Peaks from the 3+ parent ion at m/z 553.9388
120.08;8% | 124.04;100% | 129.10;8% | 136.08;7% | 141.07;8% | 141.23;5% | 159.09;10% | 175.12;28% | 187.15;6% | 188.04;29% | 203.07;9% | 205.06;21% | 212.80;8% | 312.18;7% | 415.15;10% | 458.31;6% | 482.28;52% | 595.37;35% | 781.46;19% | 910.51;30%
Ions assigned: 175.12 is y1; 312.18 is y2; 482.28 is y4; 595.37 is y5; 781.46 is y7; 910.51 is y8; 205.06 is b2; 141.07 is b2-64; 203.07 is internal SD
Candidate sequences: {"GM[+15.9949]SDETIESVLGLHR": "99%"}
Modified residues: oxidation on M2; Chemical formula: C68H114N20O26S; Intensity explained: 52%; Bonds covered: 7 of 14; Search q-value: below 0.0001

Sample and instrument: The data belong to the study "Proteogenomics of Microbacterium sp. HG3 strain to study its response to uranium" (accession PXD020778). This one is from Microbacterium sp. Protein cleavage by trypsin. MS used: Q Exactive HF.